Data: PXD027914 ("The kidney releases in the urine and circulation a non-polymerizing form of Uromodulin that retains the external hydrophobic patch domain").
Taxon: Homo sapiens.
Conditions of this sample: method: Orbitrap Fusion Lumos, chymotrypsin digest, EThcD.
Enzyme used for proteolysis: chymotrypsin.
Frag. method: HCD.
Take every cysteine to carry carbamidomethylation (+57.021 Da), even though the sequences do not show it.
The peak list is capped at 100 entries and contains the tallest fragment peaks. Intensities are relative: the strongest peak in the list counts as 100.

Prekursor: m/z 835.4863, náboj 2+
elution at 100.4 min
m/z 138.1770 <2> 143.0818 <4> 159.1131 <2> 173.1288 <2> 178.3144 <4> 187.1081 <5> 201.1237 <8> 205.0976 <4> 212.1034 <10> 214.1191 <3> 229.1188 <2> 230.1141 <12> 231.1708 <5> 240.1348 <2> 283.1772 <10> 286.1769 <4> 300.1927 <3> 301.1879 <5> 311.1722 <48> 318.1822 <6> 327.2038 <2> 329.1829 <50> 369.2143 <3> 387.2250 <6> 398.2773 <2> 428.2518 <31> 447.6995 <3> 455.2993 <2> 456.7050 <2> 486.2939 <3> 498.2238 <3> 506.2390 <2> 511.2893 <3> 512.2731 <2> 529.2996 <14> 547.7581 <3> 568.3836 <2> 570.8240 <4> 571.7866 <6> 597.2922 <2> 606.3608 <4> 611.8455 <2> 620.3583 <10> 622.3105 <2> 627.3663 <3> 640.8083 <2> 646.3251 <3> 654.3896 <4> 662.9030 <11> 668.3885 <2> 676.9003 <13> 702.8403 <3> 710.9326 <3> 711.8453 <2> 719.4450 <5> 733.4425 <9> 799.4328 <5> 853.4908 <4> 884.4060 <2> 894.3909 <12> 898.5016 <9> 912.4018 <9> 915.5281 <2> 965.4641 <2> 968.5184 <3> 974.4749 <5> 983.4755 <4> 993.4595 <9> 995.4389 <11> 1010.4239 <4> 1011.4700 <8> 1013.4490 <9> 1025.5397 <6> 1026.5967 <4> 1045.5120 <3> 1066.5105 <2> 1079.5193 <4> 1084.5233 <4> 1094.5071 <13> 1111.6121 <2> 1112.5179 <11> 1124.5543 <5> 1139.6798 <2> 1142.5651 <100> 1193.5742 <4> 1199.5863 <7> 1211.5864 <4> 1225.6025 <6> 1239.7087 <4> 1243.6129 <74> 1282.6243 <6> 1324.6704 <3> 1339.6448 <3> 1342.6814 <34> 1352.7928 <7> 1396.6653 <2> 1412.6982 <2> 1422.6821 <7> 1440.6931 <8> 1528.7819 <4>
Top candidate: KLGVTANDVKNVIIW (confidence 90%)
Molecular formula: C77H128N20O21
Monoisotopic mass: 1668.9563 Da
Precursor error: +1.1 ppm
Intensity explained: 10%
Bonds covered: 8 of 14
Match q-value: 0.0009
Taxon: Homo sapiens
Precursor neutral mass: 1668.958 Da
Order not fixed by the main ion series: K1-V4, T5-D8
Labelled peaks: y1 at 205.10 | y2 at 318.18 | b4 at 398.28 | b8 at 799.43 | b9 at 898.50 | b10 at 1026.60 | b11++ at 570.82 | b12 at 1239.71 | b12++ at 620.36 | b13 at 1352.79 | b13++ at 676.90 | b14++ at 733.44 | b12-NH3++ at 611.85 | b13-NH3++ at 668.39